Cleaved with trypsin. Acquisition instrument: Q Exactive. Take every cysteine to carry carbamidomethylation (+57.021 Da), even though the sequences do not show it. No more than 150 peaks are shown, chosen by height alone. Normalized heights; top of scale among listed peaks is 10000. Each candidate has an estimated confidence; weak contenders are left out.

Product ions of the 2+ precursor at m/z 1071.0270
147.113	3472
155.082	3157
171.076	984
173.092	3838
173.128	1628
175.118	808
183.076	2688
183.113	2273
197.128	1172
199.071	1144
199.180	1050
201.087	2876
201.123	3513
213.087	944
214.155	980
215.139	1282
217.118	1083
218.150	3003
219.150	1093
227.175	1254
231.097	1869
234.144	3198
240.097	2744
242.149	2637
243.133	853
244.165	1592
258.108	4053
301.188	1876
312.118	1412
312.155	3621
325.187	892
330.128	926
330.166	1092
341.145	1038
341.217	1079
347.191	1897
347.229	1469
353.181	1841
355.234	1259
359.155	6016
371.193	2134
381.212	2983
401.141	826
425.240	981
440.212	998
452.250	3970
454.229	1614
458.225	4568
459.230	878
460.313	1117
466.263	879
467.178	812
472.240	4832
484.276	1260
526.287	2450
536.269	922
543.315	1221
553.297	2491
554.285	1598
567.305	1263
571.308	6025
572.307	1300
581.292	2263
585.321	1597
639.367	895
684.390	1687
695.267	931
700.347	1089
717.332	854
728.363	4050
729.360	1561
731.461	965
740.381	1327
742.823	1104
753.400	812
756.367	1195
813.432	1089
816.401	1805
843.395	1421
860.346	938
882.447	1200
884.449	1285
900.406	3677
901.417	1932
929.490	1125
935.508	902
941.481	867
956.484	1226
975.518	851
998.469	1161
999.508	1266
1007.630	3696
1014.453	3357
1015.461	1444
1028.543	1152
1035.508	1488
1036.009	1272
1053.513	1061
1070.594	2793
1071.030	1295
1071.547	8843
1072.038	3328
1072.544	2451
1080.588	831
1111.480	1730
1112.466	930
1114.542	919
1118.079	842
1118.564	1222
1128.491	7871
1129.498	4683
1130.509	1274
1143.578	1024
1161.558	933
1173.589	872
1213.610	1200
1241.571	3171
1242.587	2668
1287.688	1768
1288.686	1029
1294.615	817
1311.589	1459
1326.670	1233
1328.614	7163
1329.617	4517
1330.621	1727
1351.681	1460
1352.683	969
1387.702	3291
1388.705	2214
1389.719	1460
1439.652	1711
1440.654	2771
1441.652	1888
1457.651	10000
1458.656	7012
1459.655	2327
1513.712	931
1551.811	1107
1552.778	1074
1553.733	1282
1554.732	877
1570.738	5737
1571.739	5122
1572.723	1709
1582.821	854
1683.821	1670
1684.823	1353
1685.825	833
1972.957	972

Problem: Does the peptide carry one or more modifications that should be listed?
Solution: No, there is none to report.

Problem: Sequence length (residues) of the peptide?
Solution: Residue count: 19.

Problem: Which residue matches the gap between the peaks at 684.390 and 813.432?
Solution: A difference of 129.042 is observed; it matches glutamate (E), residue mass 129.043.

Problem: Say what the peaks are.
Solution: y1 147.11; y2 218.15; y3 381.21; y4 452.25; y5 581.29; y6 728.36; y7 843.40; y8 900.41; y9 1014.45; y10 1128.49; y11 1241.57; y12 1328.61; y13 1457.65; y14 1570.74; y15 1683.82; b2 201.12; b3 330.17; b4 458.23; b5 571.31; b6 684.39; b7 813.43; y12-NH3 1311.59; y13-H2O 1439.65; b2-H2O 183.11; b3-H2O 312.16; b4-H2O 440.21; b5-H2O 553.30; b5-NH3 554.29; b8-H2O 882.45; a2 173.13; a5 543.32; parent++ 1071.03; internal-EA-CO 173.09; internal-EA-H2O 183.08; internal-LI-CO 199.18; internal-EA 201.09; internal-TE-H2O 213.09; internal-QL-CO 214.16; internal-IE-CO 215.14; internal-LI 227.18; internal-TE 231.10; internal-EQ-H2O 240.10; internal-QL 242.15; internal-IE 243.13; internal-EQ 258.11; internal-TEQ-H2O 341.15; internal-EQL-H2O 353.18; internal-QLI 355.23; internal-TEQ 359.16; internal-EQL 371.19; internal-NNGD 401.14; internal-TEQL 472.24; internal-EQLI 484.28; b4 isotope 459.23; b5 isotope 572.31; y6 isotope 729.36; y8 isotope 901.42; y9 isotope 1015.46; y10 isotope 1129.50; y10 2nd isotope 1130.51; y12 isotope 1329.62; y12 2nd isotope 1330.62; y13-H2O isotope 1440.65; y13-H2O 2nd isotope 1441.65; y13 isotope 1458.66; y13 2nd isotope 1459.66; y14 isotope 1571.74; y15 isotope 1684.82; y15 2nd isotope 1685.83

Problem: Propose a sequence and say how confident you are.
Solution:
1. VTEQLIESINNGDFEAYAK (0.99)